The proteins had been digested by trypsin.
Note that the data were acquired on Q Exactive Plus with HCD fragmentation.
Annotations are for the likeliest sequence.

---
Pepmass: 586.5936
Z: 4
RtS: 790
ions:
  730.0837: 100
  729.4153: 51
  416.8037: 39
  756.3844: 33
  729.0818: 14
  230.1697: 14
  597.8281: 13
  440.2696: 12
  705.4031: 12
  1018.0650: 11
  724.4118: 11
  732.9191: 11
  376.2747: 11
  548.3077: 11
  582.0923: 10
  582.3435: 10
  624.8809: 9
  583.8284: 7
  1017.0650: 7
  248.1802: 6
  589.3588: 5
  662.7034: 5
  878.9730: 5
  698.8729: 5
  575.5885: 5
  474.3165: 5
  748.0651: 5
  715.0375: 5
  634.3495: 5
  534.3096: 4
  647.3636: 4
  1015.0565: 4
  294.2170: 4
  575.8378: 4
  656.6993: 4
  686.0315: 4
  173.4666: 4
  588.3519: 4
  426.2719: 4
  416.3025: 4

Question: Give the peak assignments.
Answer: y1 376.2747; y3^2 416.8037; y4^2 474.3165; y6^2 589.3588; y7^2 624.8809; y9^2 732.9191; y11^2 878.9730; b1^2 294.2170; b3^2 440.2696; b5^2 548.3077; b6^2 583.8284; b7^2 634.3495; b8^2 698.8729; b9^2 756.3844; b11^3 656.6993; y9-17^2 724.4118; precursor-18^4 582.0923; precursor-17^4 582.3435; tag ion 230.1697

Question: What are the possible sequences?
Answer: (tmt)-K(tmt)YESEATEDVK(tmt)K(tmt)
Assignment confidence: confident